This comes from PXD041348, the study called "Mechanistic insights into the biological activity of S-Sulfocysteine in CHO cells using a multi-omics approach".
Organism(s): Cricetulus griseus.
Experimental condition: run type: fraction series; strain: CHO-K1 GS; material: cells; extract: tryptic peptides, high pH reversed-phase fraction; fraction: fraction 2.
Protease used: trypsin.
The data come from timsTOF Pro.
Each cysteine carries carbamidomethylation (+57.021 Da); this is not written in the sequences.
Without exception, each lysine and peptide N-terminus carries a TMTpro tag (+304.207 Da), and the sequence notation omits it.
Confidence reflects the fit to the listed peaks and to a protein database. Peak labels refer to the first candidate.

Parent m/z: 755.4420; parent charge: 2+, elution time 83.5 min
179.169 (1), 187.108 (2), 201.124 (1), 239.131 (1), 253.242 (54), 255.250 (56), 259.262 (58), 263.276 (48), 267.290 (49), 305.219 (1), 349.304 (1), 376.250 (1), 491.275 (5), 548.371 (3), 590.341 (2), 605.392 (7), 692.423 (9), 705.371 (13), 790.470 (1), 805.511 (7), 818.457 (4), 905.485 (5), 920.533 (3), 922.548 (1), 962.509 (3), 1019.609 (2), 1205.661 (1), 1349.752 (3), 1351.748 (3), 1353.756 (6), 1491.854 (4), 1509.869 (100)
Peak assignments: y2+ 548.371, y3+ 605.392, y4+ 692.423, y5+ 805.511, y6+ 920.533, y7+ 1019.609, b1+ 376.250, b2+ 491.275, b3+ 590.341, b4+ 705.371, b5+ 818.457, b6+ 905.485, b7+ 962.509, precursor+ 1509.869
Peptide: ADVDISGPK
P(correct): 0.90
Elemental formula: C54[13C]14H114N12[15N]4O21 | Precursor error: -0.1 ppm | Intensity explained: 36% | Bond coverage: 7 of 8 | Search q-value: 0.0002